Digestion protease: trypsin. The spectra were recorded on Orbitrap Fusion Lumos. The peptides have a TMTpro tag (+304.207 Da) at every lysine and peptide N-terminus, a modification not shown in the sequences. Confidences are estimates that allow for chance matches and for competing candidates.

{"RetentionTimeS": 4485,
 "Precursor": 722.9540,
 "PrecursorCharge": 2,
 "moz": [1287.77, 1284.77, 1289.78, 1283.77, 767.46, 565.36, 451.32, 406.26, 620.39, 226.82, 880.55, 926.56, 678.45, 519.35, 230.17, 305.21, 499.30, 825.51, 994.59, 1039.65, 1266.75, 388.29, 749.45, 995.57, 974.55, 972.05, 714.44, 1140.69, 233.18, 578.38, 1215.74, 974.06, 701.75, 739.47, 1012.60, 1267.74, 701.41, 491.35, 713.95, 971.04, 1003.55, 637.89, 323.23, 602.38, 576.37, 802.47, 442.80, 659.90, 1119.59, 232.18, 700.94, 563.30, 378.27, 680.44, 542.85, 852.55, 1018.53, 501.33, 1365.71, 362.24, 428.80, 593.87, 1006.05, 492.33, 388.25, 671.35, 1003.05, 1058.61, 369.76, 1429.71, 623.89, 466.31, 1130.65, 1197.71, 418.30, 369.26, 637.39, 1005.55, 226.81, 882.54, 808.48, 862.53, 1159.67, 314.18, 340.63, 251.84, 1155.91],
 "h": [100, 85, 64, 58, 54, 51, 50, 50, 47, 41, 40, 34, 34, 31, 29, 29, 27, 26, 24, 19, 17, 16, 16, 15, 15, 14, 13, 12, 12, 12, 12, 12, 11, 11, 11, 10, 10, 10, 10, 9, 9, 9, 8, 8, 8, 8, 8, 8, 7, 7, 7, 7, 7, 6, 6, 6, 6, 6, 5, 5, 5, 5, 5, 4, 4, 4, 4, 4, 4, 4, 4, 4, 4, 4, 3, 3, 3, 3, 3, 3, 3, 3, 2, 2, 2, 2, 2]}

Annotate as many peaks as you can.
305.21 tag ion; 378.27 a1; 406.26 b1; 451.32 y1; 491.35 a2; 501.33 b2-H2O; 519.35 b2; 565.36 y2; 602.38 b3-H2O; 620.39 b3; 678.45 y3; 713.95 parent-H2O++; 714.44 parent-NH3++; 739.47 a4; 749.45 b4-H2O; 767.46 b4; 808.48 y4-NH3; 825.51 y4; 852.55 a5; 862.53 b5-H2O; 880.55 b5; 926.56 y5; 994.59 b6; 1039.65 y6

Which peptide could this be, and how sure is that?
{"TLTFLNK": "very strong"}

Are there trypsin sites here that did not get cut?
Count: 0.

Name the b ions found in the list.
b1, b2, b3, b4, b5 and b6.

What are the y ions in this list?
y1, y2, y3, y4, y5 and y6.